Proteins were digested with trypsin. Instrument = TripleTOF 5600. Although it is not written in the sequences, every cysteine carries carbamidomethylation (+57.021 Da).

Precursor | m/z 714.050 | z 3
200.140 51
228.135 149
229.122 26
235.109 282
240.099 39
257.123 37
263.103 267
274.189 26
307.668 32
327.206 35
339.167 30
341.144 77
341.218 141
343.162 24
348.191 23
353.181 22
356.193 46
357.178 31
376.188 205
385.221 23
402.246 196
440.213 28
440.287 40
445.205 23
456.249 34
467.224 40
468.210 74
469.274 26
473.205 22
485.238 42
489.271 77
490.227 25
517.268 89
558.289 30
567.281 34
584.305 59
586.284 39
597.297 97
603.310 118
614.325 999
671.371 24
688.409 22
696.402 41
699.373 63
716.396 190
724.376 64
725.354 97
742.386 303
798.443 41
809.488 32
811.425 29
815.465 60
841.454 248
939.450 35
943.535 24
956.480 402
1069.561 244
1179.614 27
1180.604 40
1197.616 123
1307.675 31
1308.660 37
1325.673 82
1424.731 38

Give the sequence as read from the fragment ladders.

Taking the precursor at m/z 714.050 with its charge of 3+, we get a neutral mass of 2139.128 Da.

Take water plus a proton (19.018) as the start and read the y series from the C-terminus:
y2 274.189: +255.171 = a gap consistent with R + V
y3 402.246: +128.057 = Q
y4 517.268: +115.022 = D
y5 614.325: +97.057 = P
y6 742.386: +128.061 = Q
y7 841.454: +99.068 = V
y8 956.480: +115.026 = D
y9 1069.561: +113.081 = L/I
y10 1197.616: +128.055 = Q
y11 1325.673: +128.057 = Q
y12 1424.731: +99.058 = V
MH+ minus the last y ion: 715.40 = a stretch of undetermined residues

b-ion series, N-terminus onward, starting at 1.007 (a proton):
b2 263.103: +262.096 = a gap consistent with D + F, or M + M
b3 376.188: +113.085 = L/I
b4 489.271: +113.083 = L/I
b5 603.310: +114.039 = N
b6 716.396: +113.086 = L/I
b7 815.465: +99.069 = V
b8 943.535: +128.070 = Q

That gives (262.096 Da)LLNLVQQLDVQPDQ(255.171 Da); these steps do not settle the rest. Any L could be I.

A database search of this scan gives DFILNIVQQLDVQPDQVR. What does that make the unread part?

262.096 = DF (calculated 262.095)
255.171 = VR (calculated 255.170)
The peptide's calculated mass is 2139.132 Da.

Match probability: 99%
Matched peaks: y5 at 614.33; y8 at 956.48; y6 at 742.39; a2 at 235.11; b2 at 263.10; y7 at 841.45; y9 at 1069.56; b3 at 376.19; y3 at 402.25; b6 at 716.40; int. LN at 228.14; int. ILN at 341.22; y10 at 1197.62; b5 at 603.31; y5-NH3 at 597.30; y6-NH3 at 725.35; y4 at 517.27; y11 at 1325.67; int. QPD at 341.14; b4 at 489.27; y6-H2O at 724.38; b6-NH3 at 699.37; b7 at 815.47; int. LN-CO at 200.14; int. VQQ at 356.19; int. QQLD at 485.24; b7-NH3 at 798.44; int. LNIV at 440.29; y10-NH3 at 1180.60; b5-NH3 at 586.28; y12 at 1424.73; int. QQ at 257.12; y11-NH3 at 1308.66; y8-NH3 at 939.45; int. NIV at 327.21; y5++ at 307.67; y11-H2O at 1307.68; int. QLD at 357.18; int. DVQP at 440.21; y10-H2O at 1179.61; y2 at 274.19; int. IVQQ at 469.27; int. DVQ at 343.16; b8 at 943.54; y3-NH3 at 385.22; a3 at 348.19